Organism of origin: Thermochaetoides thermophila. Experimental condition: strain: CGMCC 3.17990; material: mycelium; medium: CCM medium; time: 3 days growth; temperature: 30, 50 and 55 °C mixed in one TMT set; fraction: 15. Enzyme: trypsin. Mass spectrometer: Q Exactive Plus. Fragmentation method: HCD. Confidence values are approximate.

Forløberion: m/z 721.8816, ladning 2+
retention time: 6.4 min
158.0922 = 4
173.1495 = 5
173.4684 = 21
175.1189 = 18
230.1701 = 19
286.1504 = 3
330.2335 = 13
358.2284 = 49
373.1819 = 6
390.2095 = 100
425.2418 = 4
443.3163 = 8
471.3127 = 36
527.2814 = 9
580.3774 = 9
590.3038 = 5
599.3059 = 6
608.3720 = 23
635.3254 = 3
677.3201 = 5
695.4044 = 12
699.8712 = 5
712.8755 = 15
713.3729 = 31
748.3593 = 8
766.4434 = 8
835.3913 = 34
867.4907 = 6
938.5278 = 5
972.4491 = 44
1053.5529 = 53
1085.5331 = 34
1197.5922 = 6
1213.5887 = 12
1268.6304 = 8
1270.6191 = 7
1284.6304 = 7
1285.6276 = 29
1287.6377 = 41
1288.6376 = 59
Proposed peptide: (+229.16)-QLHSATADSGAR [very strong]
PTMs: a TMT 6/10/11-plex tag on the N-terminus; Elemental formula: C56[13C]4H100N19[15N]O21; Monoisotopic mass: 1441.7476 Da; Precursor mass error: +0.7 ppm; Intensity explained: 74%; Bonds covered: 10 of 11; Source protein: TLC domain-containing protein (CTHT_0027250, G0S6X9); Protein positions: 17-28; Precursor neutral mass: 1441.749 Da
Peak assignments: y1 +R (175.1189), y4 +SGA (390.2095), y7 +TAD (677.3201), y8 +A (748.3593), y9 +S (835.3913), y10 +H (972.4491), y11 +L (1085.5331), b1 +(+229.16)-Q (358.2284), b2 +L (471.3127), b3 +H (608.3720), b4 +S (695.4044), b5 +A (766.4434), b6 +T (867.4907), b7 +A (938.5278), b8 +D (1053.5529), b8 2+ (527.2814), b10 2+ +SG (599.3059), y1-NH3 (158.0922), y3-NH3 (286.1504), y4-NH3 (373.1819), b6-H2O 2+ (425.2418), b10-H2O 2+ (590.3038), a1 (330.2335), a2 (443.3163), a3 (580.3774), p-H2O 2+ (712.8755), p-NH3 2+ (713.3729), tag ion (230.1701)